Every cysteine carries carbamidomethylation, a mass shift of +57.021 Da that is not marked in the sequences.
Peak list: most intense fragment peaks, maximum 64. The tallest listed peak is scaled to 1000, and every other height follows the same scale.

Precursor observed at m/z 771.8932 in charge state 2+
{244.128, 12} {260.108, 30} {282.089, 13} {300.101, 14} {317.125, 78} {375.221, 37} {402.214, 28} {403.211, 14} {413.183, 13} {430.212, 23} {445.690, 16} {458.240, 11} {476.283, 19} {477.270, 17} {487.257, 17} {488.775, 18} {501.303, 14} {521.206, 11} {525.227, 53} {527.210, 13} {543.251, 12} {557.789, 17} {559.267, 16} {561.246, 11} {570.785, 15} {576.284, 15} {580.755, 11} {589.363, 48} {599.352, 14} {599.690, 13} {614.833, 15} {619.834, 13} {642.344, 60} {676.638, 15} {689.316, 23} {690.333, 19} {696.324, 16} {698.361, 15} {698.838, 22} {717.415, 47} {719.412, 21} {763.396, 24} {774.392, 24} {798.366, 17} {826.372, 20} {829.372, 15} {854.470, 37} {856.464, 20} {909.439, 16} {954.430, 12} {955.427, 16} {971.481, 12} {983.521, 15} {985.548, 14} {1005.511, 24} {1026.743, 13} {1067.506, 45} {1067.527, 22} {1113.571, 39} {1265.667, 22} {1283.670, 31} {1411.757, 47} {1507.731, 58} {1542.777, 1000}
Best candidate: MQGLMQHGALTLDK - very high, 99%
PTMs: none
Monoisotopic mass: 1541.7694 Da
Share of listed intensity explained: 71%
Bond coverage: 11 of 13
Source protein: 3-methylmercaptopropionyl-CoA ligase (CCNA_00970, A0A0H3C895)
Protein's organism: Caulobacter vibrioides
Precursor neutral mass: 1541.772 Da
Order not shown by the fragments: G8-A9, L12-D13
Peak identities: 1542.78 prec; 317.13 b3; 642.34 y12^2; 589.36 y5; 1411.76 y13; 717.42 y7; 1067.51 b10; 1113.57 y10; 854.47 y8; 375.22 y3; 1283.67 y12; 260.11 b2; 402.21 a4; 430.21 b4; 689.32 b6; 698.84 b13^2; 1265.67 y12-H2O; 826.37 b7; 690.33 b13-NH3^2; 300.10 b3-NH3; 413.18 b4-NH3; 244.13 y2-H2O; 543.25 b5-H2O; 954.43 b9; 561.25 b5

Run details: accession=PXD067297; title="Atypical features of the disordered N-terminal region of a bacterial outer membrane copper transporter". The material is from Caulobacter vibrioides NA1000. Enzyme used for proteolysis: trypsin. Instrument | timsTOF Pro.